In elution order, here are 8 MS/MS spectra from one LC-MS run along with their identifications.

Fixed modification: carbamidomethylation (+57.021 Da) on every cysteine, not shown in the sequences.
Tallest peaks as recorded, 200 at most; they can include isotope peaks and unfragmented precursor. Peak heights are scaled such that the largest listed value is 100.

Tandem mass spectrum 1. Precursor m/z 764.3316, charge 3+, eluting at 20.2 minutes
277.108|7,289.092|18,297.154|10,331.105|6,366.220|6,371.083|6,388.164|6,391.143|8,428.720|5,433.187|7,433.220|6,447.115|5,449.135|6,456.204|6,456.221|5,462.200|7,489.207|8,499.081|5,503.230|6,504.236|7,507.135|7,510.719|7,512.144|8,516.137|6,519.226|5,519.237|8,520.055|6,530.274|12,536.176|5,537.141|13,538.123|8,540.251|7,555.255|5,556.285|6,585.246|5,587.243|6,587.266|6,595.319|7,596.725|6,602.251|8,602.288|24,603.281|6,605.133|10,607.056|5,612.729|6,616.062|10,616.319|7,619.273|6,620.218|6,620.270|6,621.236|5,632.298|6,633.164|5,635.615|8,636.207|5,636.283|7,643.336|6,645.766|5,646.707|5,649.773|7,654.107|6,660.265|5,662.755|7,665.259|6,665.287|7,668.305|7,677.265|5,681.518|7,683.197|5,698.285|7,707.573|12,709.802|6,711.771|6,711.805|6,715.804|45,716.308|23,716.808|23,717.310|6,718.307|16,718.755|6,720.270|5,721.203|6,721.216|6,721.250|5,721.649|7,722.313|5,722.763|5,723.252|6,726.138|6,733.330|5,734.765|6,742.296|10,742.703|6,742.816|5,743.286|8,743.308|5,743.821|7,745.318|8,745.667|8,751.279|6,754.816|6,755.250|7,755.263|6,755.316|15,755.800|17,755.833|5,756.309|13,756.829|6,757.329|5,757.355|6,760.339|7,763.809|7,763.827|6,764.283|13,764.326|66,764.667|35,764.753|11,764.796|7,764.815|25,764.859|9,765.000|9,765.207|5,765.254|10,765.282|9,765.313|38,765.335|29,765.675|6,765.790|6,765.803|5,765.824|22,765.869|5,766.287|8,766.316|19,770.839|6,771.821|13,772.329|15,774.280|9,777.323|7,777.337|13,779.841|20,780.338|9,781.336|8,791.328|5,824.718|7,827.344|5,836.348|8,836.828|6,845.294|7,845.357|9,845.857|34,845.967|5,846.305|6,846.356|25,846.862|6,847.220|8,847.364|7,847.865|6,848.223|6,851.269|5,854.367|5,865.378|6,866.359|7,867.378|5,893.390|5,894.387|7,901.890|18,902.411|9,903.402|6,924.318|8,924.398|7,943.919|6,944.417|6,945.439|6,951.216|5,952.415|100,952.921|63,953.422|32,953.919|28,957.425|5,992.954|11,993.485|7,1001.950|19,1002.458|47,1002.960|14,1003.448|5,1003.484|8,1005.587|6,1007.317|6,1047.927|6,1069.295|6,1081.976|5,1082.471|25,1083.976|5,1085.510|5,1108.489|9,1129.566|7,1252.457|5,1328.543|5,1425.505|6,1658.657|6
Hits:
  GACVTLMQGHEGSVSSCHFAR 0.90
Ion assignments:
289.092 b3
388.164 b4
489.207 b5
519.237 b10-H2O^2+
530.274 y4
602.288 b6
668.305 y18^3+
715.804 y13^2+
716.308 y13^2+ isotope
716.808 y13^2+ 2nd isotope
717.310 y13^2+ 3rd isotope
721.649 y19^3+
733.330 b7
764.326 prec^3+
764.667 prec^3+ isotope
770.839 y14-H2O^2+
777.337 y6
779.841 y14^2+
780.338 y14^2+ isotope
836.348 y15-H2O^2+
836.828 y15-NH3^2+
845.357 y15^2+
893.390 y16-NH3^2+
901.890 y16^2+
943.919 y17-NH3^2+
944.417 y17-NH3^2+ isotope
952.415 y17^2+
952.921 y17^2+ isotope
953.422 y17^2+ 2nd isotope
953.919 y17^2+ 3rd isotope
992.954 y18-H2O^2+
1001.950 y18^2+
1081.976 y19^2+
1108.489 y20-H2O^2+
1328.543 b13

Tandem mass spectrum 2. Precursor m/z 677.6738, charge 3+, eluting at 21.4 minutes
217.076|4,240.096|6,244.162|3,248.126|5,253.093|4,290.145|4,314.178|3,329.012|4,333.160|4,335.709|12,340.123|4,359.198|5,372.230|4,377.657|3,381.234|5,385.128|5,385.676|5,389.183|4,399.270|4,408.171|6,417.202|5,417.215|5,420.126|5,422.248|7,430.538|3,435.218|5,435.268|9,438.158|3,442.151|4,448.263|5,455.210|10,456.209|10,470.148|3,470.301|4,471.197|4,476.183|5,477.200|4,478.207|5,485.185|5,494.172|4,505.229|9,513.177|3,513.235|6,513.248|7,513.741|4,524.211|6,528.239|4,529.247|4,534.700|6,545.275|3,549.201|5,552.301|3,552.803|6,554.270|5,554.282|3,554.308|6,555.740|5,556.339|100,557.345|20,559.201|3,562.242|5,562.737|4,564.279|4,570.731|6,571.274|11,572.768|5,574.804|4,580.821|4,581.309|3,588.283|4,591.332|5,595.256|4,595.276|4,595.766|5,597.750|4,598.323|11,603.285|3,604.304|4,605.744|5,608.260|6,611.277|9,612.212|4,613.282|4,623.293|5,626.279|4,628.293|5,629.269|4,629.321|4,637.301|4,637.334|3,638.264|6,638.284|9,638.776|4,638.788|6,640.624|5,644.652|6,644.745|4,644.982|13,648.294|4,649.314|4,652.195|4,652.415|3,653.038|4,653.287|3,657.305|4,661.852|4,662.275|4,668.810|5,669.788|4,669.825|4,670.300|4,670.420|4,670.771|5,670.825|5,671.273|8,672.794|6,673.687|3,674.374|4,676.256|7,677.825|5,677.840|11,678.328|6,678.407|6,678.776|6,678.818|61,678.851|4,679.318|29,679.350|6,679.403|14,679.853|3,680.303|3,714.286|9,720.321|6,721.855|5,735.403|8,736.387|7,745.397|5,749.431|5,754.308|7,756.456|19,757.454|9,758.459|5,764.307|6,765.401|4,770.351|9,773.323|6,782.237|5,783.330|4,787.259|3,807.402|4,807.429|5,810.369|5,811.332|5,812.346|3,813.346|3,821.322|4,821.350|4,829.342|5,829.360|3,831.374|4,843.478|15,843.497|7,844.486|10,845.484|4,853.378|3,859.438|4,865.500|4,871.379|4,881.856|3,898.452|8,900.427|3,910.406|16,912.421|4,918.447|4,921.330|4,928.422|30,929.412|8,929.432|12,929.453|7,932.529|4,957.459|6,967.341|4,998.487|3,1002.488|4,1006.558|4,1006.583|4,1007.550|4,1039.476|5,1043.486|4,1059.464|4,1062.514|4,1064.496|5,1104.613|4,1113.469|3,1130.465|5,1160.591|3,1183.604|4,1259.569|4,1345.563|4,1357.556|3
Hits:
  VPVEESETGPYSSIPSKPK 0.90
Ion assignments:
244.162 y2
422.248 y8^2+
455.210 int PVEE
552.301 y10^2+
554.282 b5
556.339 y5
557.345 y5 isotope
580.821 y11^2+
623.293 b6-H2O
644.652 y18^3+
644.982 y18^3+ isotope
756.456 y7
757.454 y7 isotope
758.459 y7 2nd isotope
770.351 b7
843.497 y8
853.378 b8-H2O
900.427 a9
910.406 b9-H2O
928.422 b9
929.432 b9 isotope
1006.558 y9

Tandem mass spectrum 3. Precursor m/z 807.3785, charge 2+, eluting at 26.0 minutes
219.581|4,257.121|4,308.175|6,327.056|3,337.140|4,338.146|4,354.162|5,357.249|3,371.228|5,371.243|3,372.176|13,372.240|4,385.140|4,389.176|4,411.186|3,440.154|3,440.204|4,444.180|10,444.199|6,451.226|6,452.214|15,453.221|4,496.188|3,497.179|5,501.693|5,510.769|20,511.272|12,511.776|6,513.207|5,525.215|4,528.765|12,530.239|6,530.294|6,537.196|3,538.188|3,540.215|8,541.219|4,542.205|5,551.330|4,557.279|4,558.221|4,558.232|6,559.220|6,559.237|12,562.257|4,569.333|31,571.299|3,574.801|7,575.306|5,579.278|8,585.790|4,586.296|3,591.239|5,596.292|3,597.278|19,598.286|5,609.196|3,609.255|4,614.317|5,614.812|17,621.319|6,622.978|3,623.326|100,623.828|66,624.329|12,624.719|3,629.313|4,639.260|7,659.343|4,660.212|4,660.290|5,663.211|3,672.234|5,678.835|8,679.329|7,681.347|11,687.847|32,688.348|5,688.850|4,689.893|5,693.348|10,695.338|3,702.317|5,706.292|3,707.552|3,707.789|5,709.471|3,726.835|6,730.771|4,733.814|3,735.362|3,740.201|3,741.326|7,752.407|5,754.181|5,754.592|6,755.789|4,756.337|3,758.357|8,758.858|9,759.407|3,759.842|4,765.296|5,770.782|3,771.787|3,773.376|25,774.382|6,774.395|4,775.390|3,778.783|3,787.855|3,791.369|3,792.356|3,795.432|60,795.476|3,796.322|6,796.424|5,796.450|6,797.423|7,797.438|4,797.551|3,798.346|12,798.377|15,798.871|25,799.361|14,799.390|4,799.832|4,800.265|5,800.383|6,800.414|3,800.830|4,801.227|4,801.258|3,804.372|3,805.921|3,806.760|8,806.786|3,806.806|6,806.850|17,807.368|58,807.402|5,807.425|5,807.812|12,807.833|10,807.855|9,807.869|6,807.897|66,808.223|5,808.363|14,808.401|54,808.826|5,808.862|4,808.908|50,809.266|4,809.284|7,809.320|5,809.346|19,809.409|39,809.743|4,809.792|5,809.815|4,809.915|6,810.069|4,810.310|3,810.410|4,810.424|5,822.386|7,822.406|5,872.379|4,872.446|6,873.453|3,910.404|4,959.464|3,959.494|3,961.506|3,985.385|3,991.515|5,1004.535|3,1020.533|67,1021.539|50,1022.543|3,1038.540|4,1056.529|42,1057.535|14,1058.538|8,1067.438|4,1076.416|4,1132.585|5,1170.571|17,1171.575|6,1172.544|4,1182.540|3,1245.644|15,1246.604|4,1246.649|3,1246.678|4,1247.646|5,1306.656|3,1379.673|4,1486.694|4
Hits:
  QEWNPSVNENQLR 0.99
Ion assignments:
444.180 b3
528.765 y9^2+
530.294 y4
540.215 b4-H2O
541.219 b4-H2O isotope
558.232 b4
585.790 y10^2+
586.296 y10^2+ isotope
659.343 y5
678.835 y11^2+
773.376 y6
774.382 y6 isotope
775.390 y6 2nd isotope
798.377 prec-H2O^2+
798.871 prec-NH3^2+
872.446 y7
873.453 y7 isotope
959.464 y8
1038.540 y9-H2O
1056.529 y9
1057.535 y9 isotope
1058.538 y9 2nd isotope
1067.438 b9-NH3
1170.571 y10
1171.575 y10 isotope

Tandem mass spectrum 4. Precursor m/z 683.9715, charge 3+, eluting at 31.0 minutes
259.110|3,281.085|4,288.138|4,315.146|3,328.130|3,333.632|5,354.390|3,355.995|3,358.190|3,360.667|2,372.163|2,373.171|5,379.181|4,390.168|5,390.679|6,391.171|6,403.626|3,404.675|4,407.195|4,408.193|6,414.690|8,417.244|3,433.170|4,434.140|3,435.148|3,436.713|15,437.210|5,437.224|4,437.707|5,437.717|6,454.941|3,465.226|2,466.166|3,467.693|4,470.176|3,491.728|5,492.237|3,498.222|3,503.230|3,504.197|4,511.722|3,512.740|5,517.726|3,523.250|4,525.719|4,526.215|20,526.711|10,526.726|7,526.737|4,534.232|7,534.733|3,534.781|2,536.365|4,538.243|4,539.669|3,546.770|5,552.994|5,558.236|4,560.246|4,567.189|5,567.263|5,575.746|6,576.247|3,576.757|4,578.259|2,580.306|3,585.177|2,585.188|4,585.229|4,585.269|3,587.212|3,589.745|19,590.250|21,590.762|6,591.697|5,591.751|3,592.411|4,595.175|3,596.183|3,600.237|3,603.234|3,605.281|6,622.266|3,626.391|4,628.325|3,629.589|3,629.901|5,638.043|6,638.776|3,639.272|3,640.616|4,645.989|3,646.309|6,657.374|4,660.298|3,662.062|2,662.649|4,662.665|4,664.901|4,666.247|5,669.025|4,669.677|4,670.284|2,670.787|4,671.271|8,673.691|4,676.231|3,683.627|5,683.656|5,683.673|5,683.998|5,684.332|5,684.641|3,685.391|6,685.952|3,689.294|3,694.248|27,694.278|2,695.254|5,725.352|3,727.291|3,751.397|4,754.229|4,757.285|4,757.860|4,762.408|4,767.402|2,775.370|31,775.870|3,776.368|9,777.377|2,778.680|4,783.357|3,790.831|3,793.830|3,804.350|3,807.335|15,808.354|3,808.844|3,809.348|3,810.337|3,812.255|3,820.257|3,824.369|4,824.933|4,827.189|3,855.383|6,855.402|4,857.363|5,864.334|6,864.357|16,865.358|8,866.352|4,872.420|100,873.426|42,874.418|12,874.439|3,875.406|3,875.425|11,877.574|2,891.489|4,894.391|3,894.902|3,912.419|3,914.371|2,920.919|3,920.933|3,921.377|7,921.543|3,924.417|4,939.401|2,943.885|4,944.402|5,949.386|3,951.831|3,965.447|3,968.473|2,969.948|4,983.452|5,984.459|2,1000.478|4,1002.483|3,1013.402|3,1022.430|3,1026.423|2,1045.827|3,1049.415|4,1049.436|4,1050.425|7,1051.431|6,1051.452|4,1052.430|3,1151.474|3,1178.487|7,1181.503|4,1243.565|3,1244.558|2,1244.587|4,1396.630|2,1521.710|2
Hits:
  HCHCVLGWQPPTCELR 0.90
Ion assignments:
372.163 int GWQ
379.181 y6-H2O^2+
417.244 y3
436.713 y7^2+
525.719 b8^2+
560.246 y4-NH3
567.189 a4
585.229 int PPTCE
585.269 y9-NH3^2+
589.745 b9^2+
590.250 b9^2+ isotope
595.175 b4
676.231 b5-H2O
694.248 b5
695.254 b5 isotope
775.370 y6
776.368 y6 isotope
777.377 y6 2nd isotope
807.335 b6
855.402 y7-NH3
864.357 b7
865.358 b7 isotope
872.420 y7
873.426 y7 isotope
983.452 y8-NH3
984.459 y8-NH3 isotope
1000.478 y8
1022.430 a8
1050.425 b8
1051.431 b8 isotope
1052.430 b8 2nd isotope
1178.487 b9
1243.565 y10
1244.558 y10 isotope

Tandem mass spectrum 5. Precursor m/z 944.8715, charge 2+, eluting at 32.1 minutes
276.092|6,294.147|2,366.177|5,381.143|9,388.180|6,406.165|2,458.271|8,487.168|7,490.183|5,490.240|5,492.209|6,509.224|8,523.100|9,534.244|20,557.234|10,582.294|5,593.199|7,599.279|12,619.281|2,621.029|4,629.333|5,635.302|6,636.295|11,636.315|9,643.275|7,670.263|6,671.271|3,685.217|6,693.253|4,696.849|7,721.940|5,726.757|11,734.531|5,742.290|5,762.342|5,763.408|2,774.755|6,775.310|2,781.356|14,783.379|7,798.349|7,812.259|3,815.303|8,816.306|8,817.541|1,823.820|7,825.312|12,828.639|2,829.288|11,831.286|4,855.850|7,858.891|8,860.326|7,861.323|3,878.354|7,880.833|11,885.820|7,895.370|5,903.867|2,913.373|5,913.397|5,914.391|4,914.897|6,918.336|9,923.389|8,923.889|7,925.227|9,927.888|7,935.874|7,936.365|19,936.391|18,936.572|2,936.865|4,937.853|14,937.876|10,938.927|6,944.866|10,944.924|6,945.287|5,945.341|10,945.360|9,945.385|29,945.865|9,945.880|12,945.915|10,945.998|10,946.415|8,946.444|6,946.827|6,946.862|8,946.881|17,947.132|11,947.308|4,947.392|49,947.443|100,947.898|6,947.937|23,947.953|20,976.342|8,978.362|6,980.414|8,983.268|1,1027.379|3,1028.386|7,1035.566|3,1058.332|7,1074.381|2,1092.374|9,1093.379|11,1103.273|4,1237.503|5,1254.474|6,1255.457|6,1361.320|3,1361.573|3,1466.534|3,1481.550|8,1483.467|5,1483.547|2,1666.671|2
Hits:
  ELYQTYDFCCTNM(ox)K 0.99
Ion assignments:
294.147 y2
388.180 b3-H2O
492.209 y4-NH3
534.244 b4
635.302 b5
742.290 y11^2+
781.356 b6-NH3
812.259 y6-NH3
815.303 y12-NH3^2+
823.820 y12^2+
829.288 y6
895.370 b7-H2O
913.397 b7
935.874 prec-H2O^2+
936.365 prec-NH3^2+
936.865 prec-NH3^2+ isotope
1074.381 y8-NH3
1254.474 y9
1466.534 y11-NH3
1481.550 b11
1483.547 y11

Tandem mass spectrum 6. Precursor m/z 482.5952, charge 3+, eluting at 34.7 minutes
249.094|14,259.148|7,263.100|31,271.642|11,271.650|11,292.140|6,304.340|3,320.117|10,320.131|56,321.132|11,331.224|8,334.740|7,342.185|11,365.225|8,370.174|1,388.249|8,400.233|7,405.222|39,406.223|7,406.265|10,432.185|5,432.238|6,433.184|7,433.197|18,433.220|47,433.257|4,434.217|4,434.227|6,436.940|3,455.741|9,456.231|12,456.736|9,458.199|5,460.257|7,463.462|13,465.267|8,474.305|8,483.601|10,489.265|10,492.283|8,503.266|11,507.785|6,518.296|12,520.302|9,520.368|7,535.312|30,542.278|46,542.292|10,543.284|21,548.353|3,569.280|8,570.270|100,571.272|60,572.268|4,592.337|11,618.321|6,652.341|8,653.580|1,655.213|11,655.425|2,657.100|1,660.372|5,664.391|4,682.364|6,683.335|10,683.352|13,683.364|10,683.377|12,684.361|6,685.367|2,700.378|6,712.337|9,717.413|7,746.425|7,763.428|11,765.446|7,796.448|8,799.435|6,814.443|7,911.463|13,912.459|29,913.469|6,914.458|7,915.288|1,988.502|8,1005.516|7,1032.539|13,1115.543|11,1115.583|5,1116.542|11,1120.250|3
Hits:
  (pyro)-QHAIHIIDFGLAK 0.99
Ion assignments:
249.094 b2
292.140 a3
320.131 b3
321.132 b3 isotope
342.185 b6^2+
388.249 y4
405.222 a4
406.223 a4 isotope
433.220 b4
434.227 b4 isotope
456.231 b8^2+
456.736 b8^2+ isotope
489.265 int IIDF
518.296 y5-NH3
535.312 y5
542.278 a5
543.284 a5 isotope
570.270 b5
571.272 b5 isotope
683.364 b6
684.361 b6 isotope
685.367 b6 2nd isotope
763.428 y7
796.448 b7
911.463 b8
1115.583 b10

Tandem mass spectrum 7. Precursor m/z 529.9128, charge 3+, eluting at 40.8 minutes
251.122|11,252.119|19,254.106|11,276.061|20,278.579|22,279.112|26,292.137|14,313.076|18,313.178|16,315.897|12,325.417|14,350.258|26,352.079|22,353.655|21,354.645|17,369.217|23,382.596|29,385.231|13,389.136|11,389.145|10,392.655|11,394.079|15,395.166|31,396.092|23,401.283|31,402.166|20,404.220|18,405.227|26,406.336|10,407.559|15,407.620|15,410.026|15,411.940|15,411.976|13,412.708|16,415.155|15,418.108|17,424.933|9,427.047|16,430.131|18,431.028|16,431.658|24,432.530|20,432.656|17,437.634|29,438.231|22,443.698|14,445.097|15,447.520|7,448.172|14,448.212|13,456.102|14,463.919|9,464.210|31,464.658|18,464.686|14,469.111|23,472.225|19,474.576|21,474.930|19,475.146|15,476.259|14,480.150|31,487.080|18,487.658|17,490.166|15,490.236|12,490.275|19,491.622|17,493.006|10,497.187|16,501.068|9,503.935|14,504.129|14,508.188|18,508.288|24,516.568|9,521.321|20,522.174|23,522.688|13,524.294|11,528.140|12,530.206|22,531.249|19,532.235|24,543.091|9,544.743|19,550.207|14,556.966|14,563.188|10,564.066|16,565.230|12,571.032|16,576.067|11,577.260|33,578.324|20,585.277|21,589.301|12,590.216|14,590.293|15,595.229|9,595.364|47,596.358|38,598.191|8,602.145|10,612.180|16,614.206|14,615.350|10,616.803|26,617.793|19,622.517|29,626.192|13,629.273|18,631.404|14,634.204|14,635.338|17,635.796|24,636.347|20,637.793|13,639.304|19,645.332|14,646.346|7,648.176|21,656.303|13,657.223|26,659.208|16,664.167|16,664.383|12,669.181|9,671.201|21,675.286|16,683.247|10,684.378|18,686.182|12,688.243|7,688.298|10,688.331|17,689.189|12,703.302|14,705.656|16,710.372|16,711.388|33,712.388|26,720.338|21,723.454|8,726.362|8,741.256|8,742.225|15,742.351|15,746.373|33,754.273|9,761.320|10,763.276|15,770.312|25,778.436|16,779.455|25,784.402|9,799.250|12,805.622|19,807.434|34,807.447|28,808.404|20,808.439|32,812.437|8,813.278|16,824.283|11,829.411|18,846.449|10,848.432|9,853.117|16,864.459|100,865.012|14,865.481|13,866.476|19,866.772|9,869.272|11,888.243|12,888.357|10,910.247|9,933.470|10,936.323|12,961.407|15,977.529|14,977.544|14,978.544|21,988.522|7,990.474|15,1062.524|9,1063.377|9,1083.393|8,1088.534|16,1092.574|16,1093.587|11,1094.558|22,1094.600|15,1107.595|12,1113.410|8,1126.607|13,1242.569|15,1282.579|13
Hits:
  MFGCDLGPDGHLLR 0.90
Ion assignments:
251.122 a2
279.112 b2
401.283 y3
404.220 y7^2+
521.321 y4-NH3
578.324 y5-NH3
595.364 y5
617.793 y11-H2O^2+
720.338 y13-NH3^2+
763.276 b7-H2O
807.447 y7
846.449 y8-H2O
864.459 y8
977.544 y9
1092.574 y10

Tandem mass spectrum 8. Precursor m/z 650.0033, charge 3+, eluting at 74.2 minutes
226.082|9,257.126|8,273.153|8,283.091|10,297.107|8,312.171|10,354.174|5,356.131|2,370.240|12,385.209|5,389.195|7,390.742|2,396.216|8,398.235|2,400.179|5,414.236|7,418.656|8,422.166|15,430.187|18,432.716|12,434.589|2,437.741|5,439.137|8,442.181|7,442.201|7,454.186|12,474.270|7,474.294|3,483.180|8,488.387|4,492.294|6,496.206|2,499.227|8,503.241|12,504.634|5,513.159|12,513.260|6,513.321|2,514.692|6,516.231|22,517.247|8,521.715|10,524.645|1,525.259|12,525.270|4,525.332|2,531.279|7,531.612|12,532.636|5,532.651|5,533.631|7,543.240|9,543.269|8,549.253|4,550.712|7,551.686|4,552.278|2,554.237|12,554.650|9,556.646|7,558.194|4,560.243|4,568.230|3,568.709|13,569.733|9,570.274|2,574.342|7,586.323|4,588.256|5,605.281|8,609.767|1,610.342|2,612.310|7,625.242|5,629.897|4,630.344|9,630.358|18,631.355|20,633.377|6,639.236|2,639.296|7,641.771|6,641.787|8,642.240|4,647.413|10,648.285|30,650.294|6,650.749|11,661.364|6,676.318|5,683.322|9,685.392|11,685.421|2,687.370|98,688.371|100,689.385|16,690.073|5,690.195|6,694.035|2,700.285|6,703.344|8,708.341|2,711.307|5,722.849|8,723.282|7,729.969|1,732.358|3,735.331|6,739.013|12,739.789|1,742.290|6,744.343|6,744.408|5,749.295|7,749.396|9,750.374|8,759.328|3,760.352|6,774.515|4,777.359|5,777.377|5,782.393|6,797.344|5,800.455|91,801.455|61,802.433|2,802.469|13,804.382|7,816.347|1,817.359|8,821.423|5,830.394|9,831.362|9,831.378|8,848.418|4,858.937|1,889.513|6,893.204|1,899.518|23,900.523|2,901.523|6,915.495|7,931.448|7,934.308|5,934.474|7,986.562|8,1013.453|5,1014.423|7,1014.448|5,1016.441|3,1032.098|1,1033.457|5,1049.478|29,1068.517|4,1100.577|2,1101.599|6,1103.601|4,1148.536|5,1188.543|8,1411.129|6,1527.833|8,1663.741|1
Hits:
  AFSDLNSINSVLGGGILDR 0.90
Ion assignments:
385.209 y3-H2O
430.187 int SDLN
516.231 b5-H2O
630.358 y6
648.285 b6
687.370 y7
735.331 b7
800.455 y8
801.455 y8 isotope
830.394 b8-H2O
831.378 b8-NH3
848.418 b8
899.518 y9
900.523 y9 isotope
986.562 y10
1049.478 b10
1100.577 y11
1148.536 b11
1527.833 y15

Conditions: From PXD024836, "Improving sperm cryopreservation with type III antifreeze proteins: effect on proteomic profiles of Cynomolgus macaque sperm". Sample details: organism: Macaca fascicularis; material: sperm. Peptides were generated by digestion with trypsin. Instrument for these spectra: timsTOF Pro.